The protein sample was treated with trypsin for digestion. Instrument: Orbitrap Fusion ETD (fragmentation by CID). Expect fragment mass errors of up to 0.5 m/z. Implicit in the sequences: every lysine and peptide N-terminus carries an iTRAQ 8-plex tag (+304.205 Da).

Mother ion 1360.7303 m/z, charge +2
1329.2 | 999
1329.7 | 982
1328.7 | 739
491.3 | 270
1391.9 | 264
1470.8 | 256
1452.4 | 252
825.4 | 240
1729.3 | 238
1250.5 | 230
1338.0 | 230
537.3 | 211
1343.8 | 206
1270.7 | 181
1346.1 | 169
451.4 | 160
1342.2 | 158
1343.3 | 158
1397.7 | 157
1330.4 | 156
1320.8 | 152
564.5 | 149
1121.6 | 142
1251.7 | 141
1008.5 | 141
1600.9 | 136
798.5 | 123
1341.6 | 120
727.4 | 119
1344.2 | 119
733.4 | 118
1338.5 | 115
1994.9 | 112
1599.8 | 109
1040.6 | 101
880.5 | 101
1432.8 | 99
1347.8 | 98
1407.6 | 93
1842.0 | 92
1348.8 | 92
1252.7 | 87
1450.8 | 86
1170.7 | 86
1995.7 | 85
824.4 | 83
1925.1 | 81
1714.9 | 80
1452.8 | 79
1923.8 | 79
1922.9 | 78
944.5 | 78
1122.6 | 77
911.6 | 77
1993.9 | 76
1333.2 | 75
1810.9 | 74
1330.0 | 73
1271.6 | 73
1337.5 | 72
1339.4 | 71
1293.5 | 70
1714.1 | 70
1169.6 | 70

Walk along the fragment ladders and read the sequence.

The precursor m/z of 1360.7303 at charge 2+ translates to a neutral mass of 2719.446 Da.

In the y series, reading runs from the C-terminus and begins at water plus a proton (19.018):
y1 451.4: +432.4 = K(+304.21)
y2 564.5: +113.1 = L/I
y3 727.4: +162.9 = Y
y4 798.5: +71.1 = A
y5 911.6: +113.1 = L/I
y6 1040.6: +129.0 = E
y7 1169.6: +129.0 = E
y8 1270.7: +101.1 = T
y10 1470.8: +200.1 = a gap that may be A + E, or C + P, or L/I + S, or T + V (this step gives no order)
y11 1599.8: +129.0 = E
What is left from the last y ion to MH+: 1120.7 = a gap that this step does not resolve

b series (read from the N-terminus; start 1.007, a proton):
b 491.3: +490.3 = a gap that may be W, or A + D, or E + G, or S + V, after taking off the terminal +304.21 (this step gives no order)
b 733.4: +242.1 = a gap that may be E + L/I, or N + Q (this step gives no order)
b 880.5: +147.1 = perhaps F, or M(+15.99)
b 1008.5: +128.0 = Q
b 1121.6: +113.1 = L/I
b 1250.5: +128.9 = E
b 1450.8: +200.3 = a gap that may be A + E, or C + P, or L/I + S, or T + V (this step gives no order)
b 1922.9: +472.1 = a gap that this step does not resolve
b 1993.9: +71.0 = A
Step from the final b ion to the whole peptide (MH+ - H2O): 708.5 = a gap that this step does not resolve

Reading, N- to C-terminus: [490.3 Da][242.1 Da][147.1 Da]QLE[200.3 Da]TEELAYLK (unresolved stretches are given as masses). L is written for L/I.

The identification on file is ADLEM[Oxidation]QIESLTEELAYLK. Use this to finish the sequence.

Gap 490.3 -> [iTRAQ8plex]-AD (490.269)
Gap 242.1 -> LE (242.127)
Gap 147.1 -> M[Oxidation] (147.035)
Gap 200.3 -> SL (200.116)
The whole peptide comes to 2719.445 Da, against 2719.446 measured.

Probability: 0.99
Labelled peaks: 491.3 b2, 1470.8 y10, 1250.5 b8, 1270.7 y8, 451.4 y1, 564.5 y2, 1121.6 b7, 1251.7 b8 13C, 1008.5 b6, 1600.9 y11 13C, 798.5 y4, 727.4 y3, 733.4 b4, 1994.9 b15 13C, 1599.8 y11, 1040.6 y6, 880.5 b5, 1432.8 b10-H2O, 1450.8 b10, 1452.8 y10-H2O, 1923.8 b14 13C, 1922.9 b14, 1122.6 b7 13C, 911.6 y5, 1993.9 b15, 1271.6 y8 13C, 1169.6 y7